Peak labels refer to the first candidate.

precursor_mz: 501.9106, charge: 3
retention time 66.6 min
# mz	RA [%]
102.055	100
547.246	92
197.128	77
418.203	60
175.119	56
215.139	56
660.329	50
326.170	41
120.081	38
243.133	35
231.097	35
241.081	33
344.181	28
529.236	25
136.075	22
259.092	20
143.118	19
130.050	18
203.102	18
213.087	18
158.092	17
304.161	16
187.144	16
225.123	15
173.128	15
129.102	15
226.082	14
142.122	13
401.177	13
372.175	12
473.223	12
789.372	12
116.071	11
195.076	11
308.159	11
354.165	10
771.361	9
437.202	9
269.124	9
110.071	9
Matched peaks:
Imm-E: 102.055
y1-NH3: 158.092
y1: 175.119
a2: 187.144
b2-H2O: 197.128
internal-TE-CO: 203.102
internal-TE-H2O: 213.087
b2: 215.139
internal-EL-H2O: 225.123
internal-TE: 231.097
internal-EE-H2O: 241.081
internal-EL: 243.133
internal-EE: 259.092
y2: 304.161
b3-H2O: 326.170
b3: 344.181
internal-ELE-H2O: 354.165
internal-ELE: 372.175
y3-NH3: 401.177
y3: 418.203
internal-TELE: 473.223
y4-H2O: 529.236
y4: 547.246
y5: 660.329
y6-H2O: 771.361
y6: 789.372
Proposed sequence: ITELEEELENER [very strong, 99%]
Chemical formula: C62H102N16O27; Calculated monoisotopic mass: 1502.7100 Da; Precursor error: -0.0 ppm; Intensity explained: 80%; Cleavages seen: 8 of 11; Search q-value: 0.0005; Observed mass: 1502.710 Da

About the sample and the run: Sample from Brugia malayi. The sample: material: microfilariae; time: microfilariae; treatment: PNGase F deglycosylation in 18O water; extract: total tryptic peptides (no enrichment). The protein sample was treated with trypsin for digestion. The peptide ions were fragmented by HCD; the mass spectrometer was Q Exactive.